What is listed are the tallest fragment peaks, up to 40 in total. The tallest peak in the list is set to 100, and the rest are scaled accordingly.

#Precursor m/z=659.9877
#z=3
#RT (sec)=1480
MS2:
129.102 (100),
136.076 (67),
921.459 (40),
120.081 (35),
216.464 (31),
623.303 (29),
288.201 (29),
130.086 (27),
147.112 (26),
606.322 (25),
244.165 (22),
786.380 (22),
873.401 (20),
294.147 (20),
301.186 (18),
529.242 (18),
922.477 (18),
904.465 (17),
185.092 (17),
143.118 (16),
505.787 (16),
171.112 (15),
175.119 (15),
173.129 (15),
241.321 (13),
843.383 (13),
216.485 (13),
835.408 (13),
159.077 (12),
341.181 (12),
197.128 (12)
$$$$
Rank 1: KINSYLSDPSSYSLEM[Oxidation]K
Reliability: probable
Modified residues: oxidation on M16
Formula: C86H136N20O31S
Theoretical neutral mass: 1976.9401 Da
Intensity explained: 50%
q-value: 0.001
Taxon: Anncaliia algerae
Neutral mass: 1976.941 Da
Order taken from the database: K1-Y5, L6-D8, P9-S10, S11-Y12, S13-E15
Ions assigned:
129.102 y1-H2O+
130.086 y1-NH3+
136.076 Y immonium
147.112 y1+
294.147 y2+
529.242 y9++
606.322 b5+
623.303 y5+
873.401 y7+
921.459 b8+

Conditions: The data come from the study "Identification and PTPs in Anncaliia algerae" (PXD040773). The sample is from Anncaliia algerae. Experimental condition: material: purified polar tubes from germinated spores; extract: total extract: 2.5% SDS with 100 mM DTT. The protein sample was treated with trypsin for digestion. Setup: Q Exactive HF, HCD.